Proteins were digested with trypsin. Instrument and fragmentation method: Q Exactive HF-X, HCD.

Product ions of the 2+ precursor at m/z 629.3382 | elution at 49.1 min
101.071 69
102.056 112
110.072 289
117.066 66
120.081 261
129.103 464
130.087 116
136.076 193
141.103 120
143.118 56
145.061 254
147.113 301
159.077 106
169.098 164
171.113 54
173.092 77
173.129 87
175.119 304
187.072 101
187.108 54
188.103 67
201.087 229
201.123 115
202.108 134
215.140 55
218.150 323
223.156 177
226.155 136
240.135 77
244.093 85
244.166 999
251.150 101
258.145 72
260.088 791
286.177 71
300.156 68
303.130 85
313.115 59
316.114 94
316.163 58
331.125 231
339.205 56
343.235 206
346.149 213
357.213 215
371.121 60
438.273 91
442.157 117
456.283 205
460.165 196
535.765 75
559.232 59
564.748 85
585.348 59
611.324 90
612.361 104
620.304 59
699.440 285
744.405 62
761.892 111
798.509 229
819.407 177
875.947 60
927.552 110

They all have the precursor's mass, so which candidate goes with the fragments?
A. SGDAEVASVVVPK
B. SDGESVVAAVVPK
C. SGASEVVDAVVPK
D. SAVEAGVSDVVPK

A
For the b and y ions, the match counts are 11 for A, 4 for B, 5 for C and 5 for D.

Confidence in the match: 99%
Ions assigned:
102.056: Imm-E
117.066: a2
129.103: y1-18
130.087: y1-17
145.061: b2
147.113: y1
226.155: y2-18
240.135: VAS-18 internal
244.093: GDA internal
244.166: y2
258.145: VAS internal
260.088: b3
286.177: SVV internal
300.156: AEV internal
303.130: a4
313.115: b4-18
316.114: DAE internal
331.125: b4
343.235: y3
357.213: VASV internal
442.157: b5-18
460.165: b5
559.232: b6
699.440: y7
798.509: y8
927.552: y9